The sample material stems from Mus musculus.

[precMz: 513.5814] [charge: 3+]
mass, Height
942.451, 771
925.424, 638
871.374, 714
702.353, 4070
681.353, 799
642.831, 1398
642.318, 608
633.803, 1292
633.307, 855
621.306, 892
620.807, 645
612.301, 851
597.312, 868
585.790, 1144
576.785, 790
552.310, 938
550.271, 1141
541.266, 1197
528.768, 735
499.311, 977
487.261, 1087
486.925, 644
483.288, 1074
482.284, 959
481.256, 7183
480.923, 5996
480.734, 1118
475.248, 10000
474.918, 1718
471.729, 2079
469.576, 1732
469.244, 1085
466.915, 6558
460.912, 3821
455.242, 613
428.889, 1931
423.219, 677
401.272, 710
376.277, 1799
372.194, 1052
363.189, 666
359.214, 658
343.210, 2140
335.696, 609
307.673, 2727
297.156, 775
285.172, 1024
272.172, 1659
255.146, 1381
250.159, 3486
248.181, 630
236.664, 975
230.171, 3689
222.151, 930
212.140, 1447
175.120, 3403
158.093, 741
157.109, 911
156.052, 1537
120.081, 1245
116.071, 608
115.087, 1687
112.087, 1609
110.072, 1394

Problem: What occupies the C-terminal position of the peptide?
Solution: R = arginine.

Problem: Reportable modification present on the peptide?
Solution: Yes, record a TMT 6/10/11-plex tag on the N-terminus and phosphorylation on S4.

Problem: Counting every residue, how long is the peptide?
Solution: A total of 11 residues.

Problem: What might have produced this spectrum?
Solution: (tmt)-GRGS(ph)EEDRAPR
Estimated confidence: 0.99

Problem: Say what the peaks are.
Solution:
- 112.087: immonium R-NH3
- 157.109: y1-H2O
- 158.093: y1-NH3
- 175.120: y1
- 222.151: b2++
- 230.171: tag ion
- 250.159: y4++
- 255.146: y2-NH3
- 272.172: y2
- 285.172: b4-H3PO4++
- 307.673: y5++
- 343.210: y3
- 363.189: y6-H2O++
- 372.194: y6++
- 471.729: b7-H3PO4++
- 480.923: p-H3PO4+++
- 481.256: p-H3PO4+++ isotope
- 482.284: y4-NH3
- 483.288: b3-NH3
- 499.311: y4
- 597.312: y5-NH3
- 942.451: b7-H3PO4

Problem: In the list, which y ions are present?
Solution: y1, y2, y3, y4, y5 and y6.